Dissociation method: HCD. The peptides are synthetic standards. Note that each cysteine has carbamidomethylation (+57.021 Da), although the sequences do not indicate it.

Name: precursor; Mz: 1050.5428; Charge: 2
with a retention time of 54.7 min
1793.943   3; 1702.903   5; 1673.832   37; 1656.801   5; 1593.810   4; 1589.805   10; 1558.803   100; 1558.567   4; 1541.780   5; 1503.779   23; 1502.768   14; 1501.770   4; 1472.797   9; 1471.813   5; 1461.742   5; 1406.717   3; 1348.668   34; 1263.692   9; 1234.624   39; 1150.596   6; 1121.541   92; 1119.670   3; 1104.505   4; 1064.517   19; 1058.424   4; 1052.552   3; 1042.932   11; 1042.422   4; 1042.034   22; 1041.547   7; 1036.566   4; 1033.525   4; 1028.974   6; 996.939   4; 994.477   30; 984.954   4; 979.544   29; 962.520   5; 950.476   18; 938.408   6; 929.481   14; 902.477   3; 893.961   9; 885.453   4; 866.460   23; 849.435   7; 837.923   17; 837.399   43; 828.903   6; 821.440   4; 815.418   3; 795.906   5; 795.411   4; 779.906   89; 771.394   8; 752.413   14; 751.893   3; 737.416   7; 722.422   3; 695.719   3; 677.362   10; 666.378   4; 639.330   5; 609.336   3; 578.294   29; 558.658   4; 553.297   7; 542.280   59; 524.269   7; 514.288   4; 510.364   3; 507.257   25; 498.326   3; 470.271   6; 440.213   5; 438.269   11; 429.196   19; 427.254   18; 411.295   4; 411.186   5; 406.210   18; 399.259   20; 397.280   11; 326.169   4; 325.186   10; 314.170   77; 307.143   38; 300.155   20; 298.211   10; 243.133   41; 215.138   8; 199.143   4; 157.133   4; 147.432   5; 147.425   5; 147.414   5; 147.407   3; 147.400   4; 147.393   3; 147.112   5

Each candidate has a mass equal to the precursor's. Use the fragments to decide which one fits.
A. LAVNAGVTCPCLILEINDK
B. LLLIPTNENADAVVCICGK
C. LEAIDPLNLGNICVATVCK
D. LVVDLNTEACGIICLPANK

LEAIDPLNLGNICVATVCK, labeled C.

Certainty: confident
Ion assignments: 147.112: y1; 215.138: a2; 243.133: b2; 300.155: int AID; 307.143: y2; 314.170: b3; 325.186: int PLN; 326.169: int IDP; 399.259: a4; 406.210: y3; 427.254: b4; 429.196: int EAID; 438.269: int PLNL; 440.213: int DPLN; 507.257: y4; 514.288: a5; 524.269: b5-H2O; 542.280: b5; 578.294: y5; 609.336: int PLNLGN; 639.330: b6; 677.362: y6; 752.413: b7; 771.394: y14-NH3²⁺; 779.906: y14²⁺; 828.903: y15-NH3²⁺; 837.399: y7; 849.435: b8-NH3; 866.460: b8; 885.453: y16-NH3²⁺; 893.961: y16²⁺; 929.481: y17²⁺; 950.476: y8; 962.520: b9-NH3; 979.544: b9; 1036.566: b10; 1042.034: precursor-NH3²⁺; 1064.517: y9; 1104.505: y10-NH3; 1121.541: y10; 1150.596: b11; 1234.624: y11; 1263.692: b12; 1348.668: y12; 1461.742: y13; 1541.780: y14-NH3; 1558.803: y14; 1656.801: y15-NH3; 1673.832: y15; 1793.943: b17